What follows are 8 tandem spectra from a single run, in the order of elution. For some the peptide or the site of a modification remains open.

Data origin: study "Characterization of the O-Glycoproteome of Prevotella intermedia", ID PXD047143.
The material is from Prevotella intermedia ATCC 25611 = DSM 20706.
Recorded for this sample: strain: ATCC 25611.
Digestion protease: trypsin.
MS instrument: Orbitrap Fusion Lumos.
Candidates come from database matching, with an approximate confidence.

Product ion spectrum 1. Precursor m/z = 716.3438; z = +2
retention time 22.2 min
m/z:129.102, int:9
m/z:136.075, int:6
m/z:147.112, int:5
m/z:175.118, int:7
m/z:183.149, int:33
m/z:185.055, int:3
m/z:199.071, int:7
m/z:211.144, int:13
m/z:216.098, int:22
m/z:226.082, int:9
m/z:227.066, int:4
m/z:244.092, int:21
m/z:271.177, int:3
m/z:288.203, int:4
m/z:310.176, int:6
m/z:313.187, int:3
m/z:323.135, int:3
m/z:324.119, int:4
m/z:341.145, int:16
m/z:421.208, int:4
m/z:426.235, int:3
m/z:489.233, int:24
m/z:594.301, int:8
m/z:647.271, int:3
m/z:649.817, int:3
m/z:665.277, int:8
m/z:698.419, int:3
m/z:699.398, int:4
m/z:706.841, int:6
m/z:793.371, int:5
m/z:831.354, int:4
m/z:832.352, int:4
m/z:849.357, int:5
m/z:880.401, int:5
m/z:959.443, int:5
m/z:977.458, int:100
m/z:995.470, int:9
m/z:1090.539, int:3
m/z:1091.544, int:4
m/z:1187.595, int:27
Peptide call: unassigned

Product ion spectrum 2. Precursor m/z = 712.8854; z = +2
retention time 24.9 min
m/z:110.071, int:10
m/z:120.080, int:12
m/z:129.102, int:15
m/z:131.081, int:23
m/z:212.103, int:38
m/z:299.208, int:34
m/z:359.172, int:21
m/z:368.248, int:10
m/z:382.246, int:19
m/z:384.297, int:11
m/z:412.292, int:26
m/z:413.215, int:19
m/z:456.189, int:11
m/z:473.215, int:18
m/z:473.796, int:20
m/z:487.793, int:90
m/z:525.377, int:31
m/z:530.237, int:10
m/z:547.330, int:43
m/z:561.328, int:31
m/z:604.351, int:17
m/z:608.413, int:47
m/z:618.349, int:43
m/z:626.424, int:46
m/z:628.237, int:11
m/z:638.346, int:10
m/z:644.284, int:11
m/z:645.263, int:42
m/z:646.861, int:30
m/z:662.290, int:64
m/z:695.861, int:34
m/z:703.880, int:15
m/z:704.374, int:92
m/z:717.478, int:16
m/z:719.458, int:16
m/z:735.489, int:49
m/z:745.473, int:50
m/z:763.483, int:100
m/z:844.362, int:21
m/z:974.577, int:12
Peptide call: no peptide assigned

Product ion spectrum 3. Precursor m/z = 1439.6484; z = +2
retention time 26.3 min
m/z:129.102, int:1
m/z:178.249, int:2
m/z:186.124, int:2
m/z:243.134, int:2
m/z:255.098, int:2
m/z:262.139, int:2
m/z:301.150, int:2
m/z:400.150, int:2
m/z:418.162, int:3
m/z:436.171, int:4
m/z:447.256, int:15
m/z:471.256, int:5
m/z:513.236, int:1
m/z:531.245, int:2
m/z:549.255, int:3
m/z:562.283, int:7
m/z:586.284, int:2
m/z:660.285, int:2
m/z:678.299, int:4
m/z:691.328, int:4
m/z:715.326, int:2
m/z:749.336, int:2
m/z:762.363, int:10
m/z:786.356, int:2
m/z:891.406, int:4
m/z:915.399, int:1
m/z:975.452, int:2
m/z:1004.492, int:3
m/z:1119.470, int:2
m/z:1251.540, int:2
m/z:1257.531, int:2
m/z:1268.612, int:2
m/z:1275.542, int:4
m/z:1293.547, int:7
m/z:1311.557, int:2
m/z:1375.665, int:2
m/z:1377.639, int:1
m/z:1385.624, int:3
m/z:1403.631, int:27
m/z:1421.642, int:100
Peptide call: not identified

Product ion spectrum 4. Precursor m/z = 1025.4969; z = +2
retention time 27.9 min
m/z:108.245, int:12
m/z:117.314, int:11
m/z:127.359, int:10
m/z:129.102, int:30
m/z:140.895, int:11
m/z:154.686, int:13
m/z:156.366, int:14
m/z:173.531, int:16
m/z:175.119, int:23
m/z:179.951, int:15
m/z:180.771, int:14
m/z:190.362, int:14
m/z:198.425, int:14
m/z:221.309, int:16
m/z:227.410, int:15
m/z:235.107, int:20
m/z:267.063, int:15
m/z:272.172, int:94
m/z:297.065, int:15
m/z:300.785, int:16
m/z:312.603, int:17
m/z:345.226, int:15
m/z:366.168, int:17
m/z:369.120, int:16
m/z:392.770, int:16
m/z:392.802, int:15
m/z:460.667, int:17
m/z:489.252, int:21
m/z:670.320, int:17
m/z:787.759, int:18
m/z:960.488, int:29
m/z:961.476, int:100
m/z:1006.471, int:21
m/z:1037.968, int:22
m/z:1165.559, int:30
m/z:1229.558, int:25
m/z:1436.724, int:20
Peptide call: none found

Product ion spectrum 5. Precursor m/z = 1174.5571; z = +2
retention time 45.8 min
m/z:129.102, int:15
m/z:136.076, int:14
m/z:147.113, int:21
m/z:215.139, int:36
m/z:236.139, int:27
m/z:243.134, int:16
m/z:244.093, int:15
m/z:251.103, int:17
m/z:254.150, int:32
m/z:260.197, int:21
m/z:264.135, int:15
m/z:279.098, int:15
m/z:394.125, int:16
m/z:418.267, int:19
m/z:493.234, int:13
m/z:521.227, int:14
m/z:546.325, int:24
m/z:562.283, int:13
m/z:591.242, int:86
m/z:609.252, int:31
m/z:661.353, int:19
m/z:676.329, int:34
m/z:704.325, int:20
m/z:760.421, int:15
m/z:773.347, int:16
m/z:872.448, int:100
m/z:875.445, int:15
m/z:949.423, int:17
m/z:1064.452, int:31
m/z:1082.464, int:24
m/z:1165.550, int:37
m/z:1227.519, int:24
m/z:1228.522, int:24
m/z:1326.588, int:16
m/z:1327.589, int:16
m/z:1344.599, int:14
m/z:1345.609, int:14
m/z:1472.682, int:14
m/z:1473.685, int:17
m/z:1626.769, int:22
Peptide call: no reliable match

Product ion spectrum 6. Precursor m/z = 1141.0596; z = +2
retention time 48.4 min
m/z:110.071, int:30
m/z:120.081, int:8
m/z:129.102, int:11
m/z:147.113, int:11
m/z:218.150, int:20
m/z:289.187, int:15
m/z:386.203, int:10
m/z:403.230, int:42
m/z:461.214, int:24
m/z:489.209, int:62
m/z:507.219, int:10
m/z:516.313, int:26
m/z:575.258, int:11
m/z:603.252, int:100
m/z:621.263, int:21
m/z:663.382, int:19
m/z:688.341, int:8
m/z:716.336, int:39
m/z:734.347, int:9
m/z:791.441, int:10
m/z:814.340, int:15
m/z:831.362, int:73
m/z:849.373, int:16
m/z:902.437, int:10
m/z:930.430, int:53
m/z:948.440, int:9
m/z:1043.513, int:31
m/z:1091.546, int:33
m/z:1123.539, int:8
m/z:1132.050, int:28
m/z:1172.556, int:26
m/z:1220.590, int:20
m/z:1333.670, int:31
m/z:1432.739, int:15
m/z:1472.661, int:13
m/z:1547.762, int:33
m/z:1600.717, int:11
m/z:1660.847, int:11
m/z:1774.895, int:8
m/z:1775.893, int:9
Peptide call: no peptide assigned

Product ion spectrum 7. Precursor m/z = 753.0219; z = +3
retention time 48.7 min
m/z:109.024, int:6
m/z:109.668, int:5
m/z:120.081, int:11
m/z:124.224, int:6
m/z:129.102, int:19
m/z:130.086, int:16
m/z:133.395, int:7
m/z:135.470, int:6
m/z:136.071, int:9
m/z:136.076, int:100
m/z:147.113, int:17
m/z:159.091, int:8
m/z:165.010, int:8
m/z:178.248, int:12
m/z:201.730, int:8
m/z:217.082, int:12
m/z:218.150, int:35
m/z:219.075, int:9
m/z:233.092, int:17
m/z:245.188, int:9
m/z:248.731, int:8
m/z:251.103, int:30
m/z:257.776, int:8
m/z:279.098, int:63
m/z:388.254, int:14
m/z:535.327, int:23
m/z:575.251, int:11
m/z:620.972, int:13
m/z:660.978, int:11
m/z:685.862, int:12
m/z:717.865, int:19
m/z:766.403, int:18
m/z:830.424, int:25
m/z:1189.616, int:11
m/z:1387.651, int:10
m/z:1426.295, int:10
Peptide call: unidentified

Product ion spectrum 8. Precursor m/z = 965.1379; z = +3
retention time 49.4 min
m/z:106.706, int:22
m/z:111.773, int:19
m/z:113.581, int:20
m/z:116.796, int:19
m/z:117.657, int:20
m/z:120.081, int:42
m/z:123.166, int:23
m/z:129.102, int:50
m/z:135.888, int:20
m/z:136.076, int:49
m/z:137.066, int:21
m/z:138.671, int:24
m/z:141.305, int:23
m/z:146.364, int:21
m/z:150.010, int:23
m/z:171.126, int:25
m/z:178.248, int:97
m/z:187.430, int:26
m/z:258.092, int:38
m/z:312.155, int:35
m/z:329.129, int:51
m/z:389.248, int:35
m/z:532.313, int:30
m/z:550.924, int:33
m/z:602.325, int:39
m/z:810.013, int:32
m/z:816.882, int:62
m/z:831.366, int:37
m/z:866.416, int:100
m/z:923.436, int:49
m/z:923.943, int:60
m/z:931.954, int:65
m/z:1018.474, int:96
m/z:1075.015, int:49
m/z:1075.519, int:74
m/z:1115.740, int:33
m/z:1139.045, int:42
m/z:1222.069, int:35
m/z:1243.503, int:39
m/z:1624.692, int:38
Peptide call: DLAANM[Oxidation]IIYQKDAVDANNQAADVATNK
How sure: toss-up
Not ruled out: none
Peak identities: 129.102 -> y_1-H2O, 136.076 -> imm. Y, 532.313 -> y_5, 866.416 -> b_16-NH3^2, 923.436 -> b_17-NH3^2, 923.943 -> b_17-NH3^2 isotope, 931.954 -> b_17^2, 1018.474 -> y_19^2, 1075.015 -> y_20^2, 1075.519 -> y_20^2 isotope, 1222.069 -> b_23-H2O^2